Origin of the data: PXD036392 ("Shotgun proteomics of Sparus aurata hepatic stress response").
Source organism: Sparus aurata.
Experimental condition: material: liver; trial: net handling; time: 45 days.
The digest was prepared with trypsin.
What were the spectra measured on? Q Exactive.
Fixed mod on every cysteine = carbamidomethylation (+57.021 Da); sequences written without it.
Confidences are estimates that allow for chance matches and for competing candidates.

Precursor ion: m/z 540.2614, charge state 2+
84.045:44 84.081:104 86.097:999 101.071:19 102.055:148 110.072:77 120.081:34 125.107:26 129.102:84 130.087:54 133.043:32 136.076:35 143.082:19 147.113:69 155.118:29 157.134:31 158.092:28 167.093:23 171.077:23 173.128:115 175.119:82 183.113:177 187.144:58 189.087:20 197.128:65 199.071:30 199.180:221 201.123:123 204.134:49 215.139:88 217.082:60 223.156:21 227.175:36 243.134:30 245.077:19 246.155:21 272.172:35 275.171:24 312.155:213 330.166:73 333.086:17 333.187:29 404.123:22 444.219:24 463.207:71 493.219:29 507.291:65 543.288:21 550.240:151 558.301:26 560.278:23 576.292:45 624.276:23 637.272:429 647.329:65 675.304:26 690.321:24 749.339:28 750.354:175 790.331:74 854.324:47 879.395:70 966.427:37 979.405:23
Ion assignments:
mz,ion
175.119,y1
246.155,y2
333.187,y3
493.219,y4
550.240,y5
637.272,y6
750.354,y7
879.395,y8
966.427,y9
201.123,b2
330.166,b3
158.092,y1-17
183.113,b2-18
312.155,b3-18
173.128,a2
189.087,internal SE-28
199.071,internal SE-18
215.139,internal EI-28
217.082,internal SE
243.134,internal EI
84.045,imm(E-18)
86.097,imm(L/I)
102.055,imm(E)
133.043,imm(C(cam))
Assignment: LSEISGCSAR - very strong
Molecular formula: C42H74N14O17S
Monoisotopic mass: 1078.5077 Da
Precursor error: +0.5 ppm
Intensity explained: 64%
Backbone bonds with an ion: 9 of 9
Observed mass: 1078.508 Da
Residues whose order the peaks leave open: none